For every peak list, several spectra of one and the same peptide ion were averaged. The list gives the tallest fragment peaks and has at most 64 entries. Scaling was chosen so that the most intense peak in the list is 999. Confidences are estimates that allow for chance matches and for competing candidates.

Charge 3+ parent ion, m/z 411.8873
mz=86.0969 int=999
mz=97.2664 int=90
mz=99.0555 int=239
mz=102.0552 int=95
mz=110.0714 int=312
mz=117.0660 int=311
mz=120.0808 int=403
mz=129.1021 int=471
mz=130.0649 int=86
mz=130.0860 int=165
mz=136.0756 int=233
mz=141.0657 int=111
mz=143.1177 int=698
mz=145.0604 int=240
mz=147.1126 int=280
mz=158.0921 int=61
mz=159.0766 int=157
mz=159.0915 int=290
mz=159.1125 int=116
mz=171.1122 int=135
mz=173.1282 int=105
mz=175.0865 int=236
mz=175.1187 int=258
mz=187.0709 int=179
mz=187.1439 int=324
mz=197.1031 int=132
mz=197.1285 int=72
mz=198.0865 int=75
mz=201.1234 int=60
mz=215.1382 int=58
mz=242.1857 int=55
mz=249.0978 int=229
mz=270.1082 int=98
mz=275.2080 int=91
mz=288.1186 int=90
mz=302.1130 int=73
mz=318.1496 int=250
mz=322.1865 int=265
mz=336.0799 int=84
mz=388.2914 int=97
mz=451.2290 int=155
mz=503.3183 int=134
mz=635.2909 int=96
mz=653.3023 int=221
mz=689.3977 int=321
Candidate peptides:
- GSGETIWDIKK, secure
Modified residues: none | Theoretical neutral mass: 1232.6401 Da | Intensity explained: 40% | Bond coverage: 6 of 10 | From protein: ABC transporter ATP-binding protein ModF (modF, P31060)
Fragment matches:
mz=86.0969 int=999 (L/I immonium)
mz=97.2664 int=90 (none)
mz=99.0555 int=239 (none)
mz=102.0552 int=95 (E immonium)
mz=110.0714 int=312 (none)
mz=117.0660 int=311 (a2)
mz=120.0808 int=403 (none)
mz=129.1021 int=471 (y1-H2O)
mz=130.0649 int=86 (none)
mz=130.0860 int=165 (y1-NH3)
mz=136.0756 int=233 (none)
mz=141.0657 int=111 (none)
mz=143.1177 int=698 (none)
mz=145.0604 int=240 (b2)
mz=147.1126 int=280 (y1)
mz=158.0921 int=61 (none)
mz=159.0766 int=157 (none)
mz=159.0915 int=290 (W immonium)
mz=159.1125 int=116 (none)
mz=171.1122 int=135 (none)
mz=173.1282 int=105 (none)
mz=175.0865 int=236 (none)
mz=175.1187 int=258 (none)
mz=187.0709 int=179 (none)
mz=187.1439 int=324 (none)
mz=197.1031 int=132 (none)
mz=197.1285 int=72 (none)
mz=198.0865 int=75 (none)
mz=201.1234 int=60 (none)
mz=215.1382 int=58 (none)
mz=242.1857 int=55 (none)
mz=249.0978 int=229 (none)
mz=270.1082 int=98 (internal-GET-H2O)
mz=275.2080 int=91 (y2)
mz=288.1186 int=90 (internal-GET)
mz=302.1130 int=73 (none)
mz=318.1496 int=250 (none)
mz=322.1865 int=265 (none)
mz=336.0799 int=84 (none)
mz=388.2914 int=97 (y3)
mz=451.2290 int=155 (none)
mz=503.3183 int=134 (y4)
mz=635.2909 int=96 (none)
mz=653.3023 int=221 (none)
mz=689.3977 int=321 (y5)

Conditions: The biological material was derived from Escherichia coli. Ion dissociation was performed by HCD.